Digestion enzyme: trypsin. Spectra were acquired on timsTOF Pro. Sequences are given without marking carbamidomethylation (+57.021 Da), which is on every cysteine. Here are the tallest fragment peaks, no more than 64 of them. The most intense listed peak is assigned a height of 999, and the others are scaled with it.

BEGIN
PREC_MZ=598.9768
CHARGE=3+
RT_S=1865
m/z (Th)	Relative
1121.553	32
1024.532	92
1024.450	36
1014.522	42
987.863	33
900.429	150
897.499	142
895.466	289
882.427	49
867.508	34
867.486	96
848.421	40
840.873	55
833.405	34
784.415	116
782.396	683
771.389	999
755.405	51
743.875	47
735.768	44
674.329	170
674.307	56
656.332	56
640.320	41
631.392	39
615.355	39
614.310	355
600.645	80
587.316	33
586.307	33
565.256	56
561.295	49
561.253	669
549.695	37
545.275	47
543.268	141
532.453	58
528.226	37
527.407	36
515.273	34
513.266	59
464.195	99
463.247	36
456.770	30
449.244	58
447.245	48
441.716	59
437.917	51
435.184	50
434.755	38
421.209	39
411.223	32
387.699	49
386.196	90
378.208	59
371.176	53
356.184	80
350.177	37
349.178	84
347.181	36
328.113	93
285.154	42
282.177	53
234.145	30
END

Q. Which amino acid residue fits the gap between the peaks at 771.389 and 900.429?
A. The gap is 129.040, which matches glutamate (E), residue mass 129.043.

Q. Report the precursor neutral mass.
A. The neutral mass is 1793.909 Da, from (m/z − 1.00728) × 3.

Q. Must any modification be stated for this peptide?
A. No reportable modification.

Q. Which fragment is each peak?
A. 234.145: y2, 328.113: internal PDD, 347.181: b7-H2O 2+, 349.178: y3, 356.184: b7 2+, 371.176: internal MAPA, 386.196: y7 2+, 411.223: internal PAIE, 441.716: y8-H2O 2+, 464.195: y4, 515.273: a5, 543.268: b5, 561.253: y5, 561.295: b11 2+, 614.310: b6, 656.332: y6-H2O, 674.329: y6, 771.389: y7, 782.396: b8, 867.486: a9, 882.427: y8-H2O, 895.466: b9, 900.429: y8, 1024.532: b10

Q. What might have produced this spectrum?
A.
* RPGTMAPAIEPLPDDSK (firm, 99%)